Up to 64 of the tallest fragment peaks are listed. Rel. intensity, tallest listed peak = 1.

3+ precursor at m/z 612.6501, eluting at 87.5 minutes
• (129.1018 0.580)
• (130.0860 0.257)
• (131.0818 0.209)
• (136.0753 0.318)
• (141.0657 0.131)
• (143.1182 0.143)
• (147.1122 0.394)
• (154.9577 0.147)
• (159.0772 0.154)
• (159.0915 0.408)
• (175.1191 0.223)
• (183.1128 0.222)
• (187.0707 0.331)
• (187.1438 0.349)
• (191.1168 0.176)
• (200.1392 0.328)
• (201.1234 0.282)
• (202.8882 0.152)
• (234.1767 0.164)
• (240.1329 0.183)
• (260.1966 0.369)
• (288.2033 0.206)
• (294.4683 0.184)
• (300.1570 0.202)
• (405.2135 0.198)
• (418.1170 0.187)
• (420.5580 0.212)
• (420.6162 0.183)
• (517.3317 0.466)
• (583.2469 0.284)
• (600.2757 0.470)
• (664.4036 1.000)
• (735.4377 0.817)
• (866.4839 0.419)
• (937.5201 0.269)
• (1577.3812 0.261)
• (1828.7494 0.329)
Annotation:
y1 +K 147.1122
y2 +L 260.1966
y3^2 +L 187.1438
y5 +GS 517.3317
y6 +F 664.4036
y7 +A 735.4377
y8 +M 866.4839
y9 +A 937.5201
b5 600.2757
y1-H2O 129.1018
y1-NH3 130.0860
b5-NH3 583.2469
a2 200.1392
int(GE-CO) 159.0772
int(SL-H2O) 183.1128
int(GE) 187.0707
int(SL) 201.1234
int(LGE) 300.1570
int(FGSL) 405.2135
imm W 159.0915
Likeliest peptide: QVDWALGEAMAFGSLLK
Confidence: 99%
Chemical formula: C84H130N20O24S
Theoretical neutral mass: 1834.9288 Da
Precursor mass error: -0.2 ppm
Bonds covered: 9 of 16
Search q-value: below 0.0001
Protein's organism: Diaphorina citri
Neutral mass: 1834.928 Da

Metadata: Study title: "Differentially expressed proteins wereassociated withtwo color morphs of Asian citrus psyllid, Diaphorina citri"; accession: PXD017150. Species sampled: Diaphorina citri. Digestion enzyme: trypsin. The data come from Q Exactive.